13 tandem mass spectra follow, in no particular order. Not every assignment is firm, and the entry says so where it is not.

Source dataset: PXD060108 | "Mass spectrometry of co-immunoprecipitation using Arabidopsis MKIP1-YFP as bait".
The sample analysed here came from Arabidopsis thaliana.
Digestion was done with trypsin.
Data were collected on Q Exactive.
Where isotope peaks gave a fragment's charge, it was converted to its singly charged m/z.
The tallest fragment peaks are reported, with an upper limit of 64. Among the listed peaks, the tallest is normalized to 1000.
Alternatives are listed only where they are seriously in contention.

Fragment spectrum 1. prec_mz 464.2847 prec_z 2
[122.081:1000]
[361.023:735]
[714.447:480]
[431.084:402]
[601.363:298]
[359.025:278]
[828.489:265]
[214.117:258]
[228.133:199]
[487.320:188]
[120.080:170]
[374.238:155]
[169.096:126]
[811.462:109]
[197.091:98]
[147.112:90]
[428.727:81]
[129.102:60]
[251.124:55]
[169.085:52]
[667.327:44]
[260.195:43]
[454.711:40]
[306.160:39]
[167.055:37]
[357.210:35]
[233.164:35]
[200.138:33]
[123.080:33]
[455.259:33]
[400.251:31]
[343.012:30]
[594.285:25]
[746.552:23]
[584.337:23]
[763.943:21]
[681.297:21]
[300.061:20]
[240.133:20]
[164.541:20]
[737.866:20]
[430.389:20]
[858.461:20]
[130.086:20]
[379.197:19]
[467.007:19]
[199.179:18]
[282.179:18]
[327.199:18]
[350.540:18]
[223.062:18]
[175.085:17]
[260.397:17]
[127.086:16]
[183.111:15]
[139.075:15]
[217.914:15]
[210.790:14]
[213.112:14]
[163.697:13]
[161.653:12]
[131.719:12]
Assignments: y6 = 714.447, y5 = 601.363, y7 = 828.489, b2 = 214.117, y4 = 487.320, y3 = 374.238, y7-NH3 = 811.462, b2-NH3 = 197.091, y1 = 147.112, y1-H2O = 129.102, y2 = 260.195, y3-NH3 = 357.210, internal NLNL = 455.259, y5-NH3 = 584.337, y1-NH3 = 130.086, b3 = 327.199
Best match: VNLNLNLK (0.99)
Chemical formula: C41H74N12O12; Error: -0.1 ppm; Species: Arabidopsis thaliana; Termini: one end was not made by the enzyme; Order not shown by the fragments: none

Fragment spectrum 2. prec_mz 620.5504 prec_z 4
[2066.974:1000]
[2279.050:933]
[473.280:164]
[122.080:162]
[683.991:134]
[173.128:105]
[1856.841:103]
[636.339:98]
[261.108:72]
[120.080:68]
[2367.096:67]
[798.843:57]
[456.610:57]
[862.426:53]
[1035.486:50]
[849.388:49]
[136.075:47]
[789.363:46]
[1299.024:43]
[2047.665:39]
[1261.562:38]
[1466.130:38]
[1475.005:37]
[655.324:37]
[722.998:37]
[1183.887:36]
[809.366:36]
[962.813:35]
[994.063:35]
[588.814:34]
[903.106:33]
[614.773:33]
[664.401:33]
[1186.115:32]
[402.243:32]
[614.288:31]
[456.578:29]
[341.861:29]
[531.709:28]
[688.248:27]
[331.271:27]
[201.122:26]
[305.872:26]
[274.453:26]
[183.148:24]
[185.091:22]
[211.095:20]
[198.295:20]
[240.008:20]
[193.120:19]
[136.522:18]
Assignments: y19 = 2066.974, y21 = 2279.050, y4 = 473.280, a2 = 173.128, y17 = 1856.841, y5 = 636.339, imm(F) = 120.080, y15(2+) = 798.843, imm(Y) = 136.075, y3 = 402.243, b2 = 201.122, internal SP = 185.091
Best match: ISPDPIFLTSEASSVGGFYAINR and a calcium ion in place of two protons (+37.947 Da), position not fixed by the fragments (0.40)

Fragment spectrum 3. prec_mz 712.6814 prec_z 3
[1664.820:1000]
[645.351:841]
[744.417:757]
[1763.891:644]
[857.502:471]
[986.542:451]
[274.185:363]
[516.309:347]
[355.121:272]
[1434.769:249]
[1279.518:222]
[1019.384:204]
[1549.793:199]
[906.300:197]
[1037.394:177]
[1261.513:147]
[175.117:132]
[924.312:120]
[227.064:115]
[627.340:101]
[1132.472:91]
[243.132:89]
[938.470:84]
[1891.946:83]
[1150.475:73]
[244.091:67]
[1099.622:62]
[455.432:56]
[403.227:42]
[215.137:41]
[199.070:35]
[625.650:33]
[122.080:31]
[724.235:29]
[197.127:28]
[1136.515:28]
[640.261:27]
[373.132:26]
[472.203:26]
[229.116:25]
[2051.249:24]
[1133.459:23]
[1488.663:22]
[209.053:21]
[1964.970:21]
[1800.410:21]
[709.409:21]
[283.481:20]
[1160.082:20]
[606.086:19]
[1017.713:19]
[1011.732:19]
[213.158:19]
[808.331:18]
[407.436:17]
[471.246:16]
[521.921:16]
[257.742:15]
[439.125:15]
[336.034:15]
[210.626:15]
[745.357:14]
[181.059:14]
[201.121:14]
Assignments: y14 = 1664.820, y5 = 645.351, y6 = 744.417, y15 = 1763.891, y7 = 857.502, y8 = 986.542, y2 = 274.185, y4 = 516.309, b3-H2O = 355.121, y12 = 1434.769, b11 = 1279.518, b9-H2O = 1019.384, y13 = 1549.793, b8-H2O = 906.300, b9 = 1037.394, b11-H2O = 1261.513, y1 = 175.117, b8 = 924.312, b2-H2O = 227.064, y5-H2O = 627.340, b10-H2O = 1132.472, internal LE = 243.132, y16 = 1891.946, b10 = 1150.475, internal DQ = 244.091, y9 = 1099.622, y3 = 403.227, internal LE-CO = 215.137, b3 = 373.132, b4 = 472.203, internal VE = 229.116, b10-NH3 = 1133.459, internal LV = 213.158, internal VE-CO = 201.121
Best match: EDQVDDAELLELVELEVR plus a sodium ion in place of a proton (+21.982 Da), site not determined (0.90)

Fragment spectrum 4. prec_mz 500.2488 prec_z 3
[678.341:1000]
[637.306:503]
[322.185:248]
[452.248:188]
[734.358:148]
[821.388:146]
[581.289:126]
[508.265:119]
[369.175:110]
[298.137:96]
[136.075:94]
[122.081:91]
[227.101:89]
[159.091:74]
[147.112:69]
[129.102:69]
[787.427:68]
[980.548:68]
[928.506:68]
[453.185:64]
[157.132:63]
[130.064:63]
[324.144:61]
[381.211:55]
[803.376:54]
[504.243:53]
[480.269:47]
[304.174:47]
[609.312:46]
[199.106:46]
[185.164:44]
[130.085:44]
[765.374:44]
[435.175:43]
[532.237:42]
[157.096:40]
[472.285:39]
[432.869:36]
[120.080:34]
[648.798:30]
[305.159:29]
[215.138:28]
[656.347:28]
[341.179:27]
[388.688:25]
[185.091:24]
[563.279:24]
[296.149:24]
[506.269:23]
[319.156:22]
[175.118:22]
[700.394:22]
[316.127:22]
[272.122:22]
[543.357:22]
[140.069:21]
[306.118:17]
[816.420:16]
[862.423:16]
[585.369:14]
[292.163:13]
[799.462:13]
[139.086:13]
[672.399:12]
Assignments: y6 = 678.341, b5 = 637.306, b3 = 322.185, y4 = 452.248, b6 = 734.358, b7 = 821.388, y5 = 581.289, b4 = 508.265, internal PEAA = 369.175, internal PEA = 298.137, imm(Y) = 136.075, internal EP = 227.101, imm(W) = 159.091, y1 = 147.112, y1-H2O = 129.102, internal HWE = 453.185, a2 = 157.132, internal HW = 324.144, y3 = 381.211, b7-H2O = 803.376, a4 = 480.269, b3-H2O = 304.174, a5 = 609.312, internal EP-CO = 199.106, y1-NH3 = 130.085, y7 = 765.374, internal HWE-H2O = 435.175, internal PEAAY = 532.237, internal PS-CO = 157.096, y11-H2O(2+) = 648.798, internal PS = 185.091, y5-H2O = 563.279, internal HW-CO = 296.149, b5(2+) = 319.156, internal WE = 316.127, internal EAA = 272.122, y8 = 862.423, y2-H2O = 292.163
Best match: AIHWEPSPEAAYK (0.99)
Chemical formula: C70H99N17O20; Error: -0.4 ppm; Termini: one end was not made by the enzyme; Order not shown by the fragments: A1-H3, A11-Y12

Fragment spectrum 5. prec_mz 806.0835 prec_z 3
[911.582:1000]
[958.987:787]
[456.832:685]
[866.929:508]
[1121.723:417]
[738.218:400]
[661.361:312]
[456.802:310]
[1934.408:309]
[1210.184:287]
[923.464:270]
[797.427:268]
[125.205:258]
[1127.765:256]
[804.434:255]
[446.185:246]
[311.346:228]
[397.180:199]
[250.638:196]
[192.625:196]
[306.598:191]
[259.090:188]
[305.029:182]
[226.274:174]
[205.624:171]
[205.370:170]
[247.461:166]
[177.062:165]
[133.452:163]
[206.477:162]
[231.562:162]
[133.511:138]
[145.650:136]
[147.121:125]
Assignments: y17(2+) = 958.987, y15(2+) = 866.929, y5 = 661.361, y16(2+) = 923.464
Best match: VSEAIALGTVVDTYNSLPEFLR + a sodium ion in place of a proton (+21.982 Da) (site open) (0.40)

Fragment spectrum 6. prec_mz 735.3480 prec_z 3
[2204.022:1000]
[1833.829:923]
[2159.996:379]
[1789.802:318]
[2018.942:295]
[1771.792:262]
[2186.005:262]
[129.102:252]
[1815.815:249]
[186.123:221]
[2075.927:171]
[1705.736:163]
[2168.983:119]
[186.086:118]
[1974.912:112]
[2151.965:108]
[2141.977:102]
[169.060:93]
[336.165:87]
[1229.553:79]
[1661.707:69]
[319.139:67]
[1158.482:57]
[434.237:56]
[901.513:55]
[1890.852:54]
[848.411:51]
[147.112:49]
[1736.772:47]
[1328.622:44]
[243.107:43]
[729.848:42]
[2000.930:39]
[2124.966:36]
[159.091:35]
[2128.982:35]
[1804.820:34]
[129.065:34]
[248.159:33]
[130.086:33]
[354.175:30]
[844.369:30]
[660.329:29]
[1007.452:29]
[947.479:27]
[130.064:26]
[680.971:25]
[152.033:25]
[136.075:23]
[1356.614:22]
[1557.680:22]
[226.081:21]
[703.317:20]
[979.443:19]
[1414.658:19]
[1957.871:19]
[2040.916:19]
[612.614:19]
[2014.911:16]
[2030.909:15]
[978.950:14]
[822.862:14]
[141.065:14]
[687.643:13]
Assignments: parent = 2204.022, y15 = 1833.829, y17 = 2018.942, y1-H2O = 129.102, y15-H2O = 1815.815, b2 = 186.086, b2-NH3 = 169.060, b10 = 1158.482, y3 = 434.237, y7 = 848.411, y1 = 147.112, y14 = 1736.772, a12 = 1328.622, b3 = 243.107, y17-H2O = 2000.930, imm(W) = 159.091, y18-H2O = 2128.982, y2 = 248.159, y1-NH3 = 130.086, b4-NH3 = 354.175, y5 = 660.329, y8 = 947.479, imm(Y) = 136.075, b12 = 1356.614, b3-NH3 = 226.081
Best match: GQGKPYDIFNVVTSPEWTK and a calcium ion in place of two protons (+37.947 Da), position not fixed by the fragments (0.90)

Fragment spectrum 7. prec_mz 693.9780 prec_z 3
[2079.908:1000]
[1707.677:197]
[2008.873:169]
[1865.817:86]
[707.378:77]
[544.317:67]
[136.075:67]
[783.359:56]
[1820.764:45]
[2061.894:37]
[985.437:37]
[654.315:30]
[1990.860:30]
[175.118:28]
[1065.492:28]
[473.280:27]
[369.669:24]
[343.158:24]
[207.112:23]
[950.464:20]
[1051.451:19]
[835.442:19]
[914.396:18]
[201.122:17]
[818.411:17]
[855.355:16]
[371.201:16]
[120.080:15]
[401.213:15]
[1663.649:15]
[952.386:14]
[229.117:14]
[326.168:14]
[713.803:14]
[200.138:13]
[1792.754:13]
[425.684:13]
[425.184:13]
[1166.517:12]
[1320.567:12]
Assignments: parent = 2079.908, b15 = 1707.677, y17 = 1865.817, b7 = 783.359, b16 = 1820.764, b9 = 985.437, b6 = 654.315, b18 = 1990.860, b8 = 914.396, b3 = 371.201, a16 = 1792.754, y11 = 1166.517
Best match: VDRPADEMAVEEPTEIIGA and a calcium ion in place of two protons (+37.947 Da), position not fixed by the fragments (0.90)

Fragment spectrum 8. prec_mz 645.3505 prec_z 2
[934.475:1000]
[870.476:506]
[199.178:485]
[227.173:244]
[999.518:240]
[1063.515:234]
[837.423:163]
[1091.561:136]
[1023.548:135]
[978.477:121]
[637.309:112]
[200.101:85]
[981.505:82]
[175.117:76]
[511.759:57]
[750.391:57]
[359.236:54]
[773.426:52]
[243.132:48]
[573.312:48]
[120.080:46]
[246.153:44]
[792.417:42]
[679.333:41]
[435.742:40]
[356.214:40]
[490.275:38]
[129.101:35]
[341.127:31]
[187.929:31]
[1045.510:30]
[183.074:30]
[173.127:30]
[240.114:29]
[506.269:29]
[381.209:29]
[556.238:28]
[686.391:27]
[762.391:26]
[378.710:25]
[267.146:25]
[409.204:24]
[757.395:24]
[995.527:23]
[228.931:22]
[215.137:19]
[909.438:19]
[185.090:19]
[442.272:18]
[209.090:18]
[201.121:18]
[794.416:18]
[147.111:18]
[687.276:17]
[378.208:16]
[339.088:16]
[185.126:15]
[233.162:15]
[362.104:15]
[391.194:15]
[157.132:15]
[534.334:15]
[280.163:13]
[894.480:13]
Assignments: y8 = 934.475, y8-CH4SO = 870.476, a2 = 199.178, b2 = 227.173, y9-CH4SO = 999.518, y9 = 1063.515, y7 = 837.423, y5 = 637.309, y1 = 175.117, y6 = 750.391, y3 = 359.236, y7-CH4SO = 773.426, internal IE = 243.132, y5-CH4SO = 573.312, y2 = 246.153, b3 = 356.214, y4 = 490.275, y9-H2O = 1045.510, internal SL-CO = 173.127, y6-CH4SO = 686.391, internal IE-CO = 215.137, internal PS = 185.090, internal SL = 201.121, internal LA = 185.126, internal LA-CO = 157.132
Best match: IIEPSLM[Oxidation]MLAR (0.55); or IIEPSLMM[Oxidation]LAR (0.45)

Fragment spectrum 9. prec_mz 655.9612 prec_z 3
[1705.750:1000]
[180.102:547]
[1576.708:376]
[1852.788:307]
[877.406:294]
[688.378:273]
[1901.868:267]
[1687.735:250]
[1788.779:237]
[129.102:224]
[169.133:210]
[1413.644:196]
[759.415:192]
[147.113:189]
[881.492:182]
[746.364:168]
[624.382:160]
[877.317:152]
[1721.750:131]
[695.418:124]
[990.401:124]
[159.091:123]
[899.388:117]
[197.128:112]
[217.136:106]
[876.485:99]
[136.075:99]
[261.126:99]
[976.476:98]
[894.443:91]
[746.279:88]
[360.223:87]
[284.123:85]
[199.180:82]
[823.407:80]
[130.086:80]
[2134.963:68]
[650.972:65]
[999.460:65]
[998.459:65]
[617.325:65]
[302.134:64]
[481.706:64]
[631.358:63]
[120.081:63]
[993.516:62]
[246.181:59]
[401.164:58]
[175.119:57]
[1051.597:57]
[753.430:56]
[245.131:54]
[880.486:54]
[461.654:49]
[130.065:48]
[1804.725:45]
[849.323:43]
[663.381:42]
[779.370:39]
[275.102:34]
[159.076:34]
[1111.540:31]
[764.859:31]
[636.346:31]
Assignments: -
Best match: no peptide assigned

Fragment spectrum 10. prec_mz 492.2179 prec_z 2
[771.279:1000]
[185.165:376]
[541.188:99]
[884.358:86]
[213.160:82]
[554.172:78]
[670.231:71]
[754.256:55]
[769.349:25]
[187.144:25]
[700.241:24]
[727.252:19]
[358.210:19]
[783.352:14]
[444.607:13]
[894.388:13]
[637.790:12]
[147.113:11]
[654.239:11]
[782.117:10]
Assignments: y7 = 771.279, a2 = 185.165, y5 = 541.188, y8 = 884.358, b2 = 213.160, y6 = 670.231, y7-NH3 = 754.256, b8 = 894.388
Best match: VITEGEDQA and a sodium ion in place of a proton (+21.982 Da), position not fixed by the fragments (0.90)

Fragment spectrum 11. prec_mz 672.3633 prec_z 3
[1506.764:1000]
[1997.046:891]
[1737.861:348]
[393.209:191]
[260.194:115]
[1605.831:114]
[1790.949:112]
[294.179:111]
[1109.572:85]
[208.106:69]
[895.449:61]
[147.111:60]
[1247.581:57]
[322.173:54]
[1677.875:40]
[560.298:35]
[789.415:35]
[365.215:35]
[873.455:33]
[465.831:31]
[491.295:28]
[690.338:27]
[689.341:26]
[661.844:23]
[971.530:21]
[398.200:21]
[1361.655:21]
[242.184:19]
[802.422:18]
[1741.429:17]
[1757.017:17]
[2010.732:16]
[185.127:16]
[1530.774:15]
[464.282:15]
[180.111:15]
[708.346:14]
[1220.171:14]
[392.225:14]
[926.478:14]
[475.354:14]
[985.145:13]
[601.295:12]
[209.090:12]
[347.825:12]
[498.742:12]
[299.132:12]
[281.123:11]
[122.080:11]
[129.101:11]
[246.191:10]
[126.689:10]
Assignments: -
Best match: no peptide assigned

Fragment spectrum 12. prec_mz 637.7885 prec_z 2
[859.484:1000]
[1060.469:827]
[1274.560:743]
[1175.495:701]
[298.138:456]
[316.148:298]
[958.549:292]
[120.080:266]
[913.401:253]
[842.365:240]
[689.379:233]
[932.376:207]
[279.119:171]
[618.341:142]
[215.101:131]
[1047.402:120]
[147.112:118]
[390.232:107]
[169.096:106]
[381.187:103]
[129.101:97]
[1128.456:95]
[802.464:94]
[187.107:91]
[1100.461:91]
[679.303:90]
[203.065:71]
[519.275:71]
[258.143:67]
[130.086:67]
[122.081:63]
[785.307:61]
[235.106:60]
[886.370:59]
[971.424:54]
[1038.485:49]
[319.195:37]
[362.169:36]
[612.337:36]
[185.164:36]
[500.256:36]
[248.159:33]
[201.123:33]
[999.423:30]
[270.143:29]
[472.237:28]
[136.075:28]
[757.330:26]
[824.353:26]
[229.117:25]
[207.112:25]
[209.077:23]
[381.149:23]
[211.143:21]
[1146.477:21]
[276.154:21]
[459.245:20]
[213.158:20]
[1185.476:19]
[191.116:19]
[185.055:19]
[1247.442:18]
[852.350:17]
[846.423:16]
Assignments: -
Best match: not identified

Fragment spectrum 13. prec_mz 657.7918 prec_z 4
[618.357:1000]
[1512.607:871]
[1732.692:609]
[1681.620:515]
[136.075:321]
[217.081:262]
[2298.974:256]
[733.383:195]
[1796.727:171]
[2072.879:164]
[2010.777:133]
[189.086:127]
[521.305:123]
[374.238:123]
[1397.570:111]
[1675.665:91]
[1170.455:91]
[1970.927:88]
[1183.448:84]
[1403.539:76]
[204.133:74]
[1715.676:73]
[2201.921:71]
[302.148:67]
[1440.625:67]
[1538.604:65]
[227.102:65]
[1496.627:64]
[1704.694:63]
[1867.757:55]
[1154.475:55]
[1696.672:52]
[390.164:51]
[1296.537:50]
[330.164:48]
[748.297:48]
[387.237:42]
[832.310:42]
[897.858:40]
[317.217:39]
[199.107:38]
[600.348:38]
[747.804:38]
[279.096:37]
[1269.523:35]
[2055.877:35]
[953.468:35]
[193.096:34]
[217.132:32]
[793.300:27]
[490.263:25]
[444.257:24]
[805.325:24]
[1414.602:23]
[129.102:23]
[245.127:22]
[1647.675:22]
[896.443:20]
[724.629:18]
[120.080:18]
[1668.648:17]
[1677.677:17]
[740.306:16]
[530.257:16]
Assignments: y6 = 618.357, b14 = 1512.607, b16 = 1732.692, imm(Y) = 136.075, b2 = 217.081, y21 = 2298.974, y7 = 733.383, y17 = 1796.727, y19 = 2072.879, b18 = 2010.777, a2 = 189.086, y5 = 521.305, y4 = 374.238, y13 = 1397.570, b15 = 1675.665, y2 = 204.133, b16-NH3 = 1715.676, y20 = 2201.921, internal PFG = 302.148, internal PE = 227.102, y14 = 1496.627, a16 = 1704.694, internal PEY = 390.164, b3 = 330.164, y3 = 317.217, internal PE-CO = 199.107, internal YD = 279.096, y9 = 953.468, internal PF-CO = 217.132, y1-H2O = 129.102, internal PF = 245.127, a15 = 1647.675, y8 = 896.443, imm(F) = 120.080, y14-NH3(2+) = 740.306
Best match: SEIPEYLNGEVAGDYGYDPFGLGK plus a calcium ion in place of two protons (+37.947 Da), site not determined (0.90)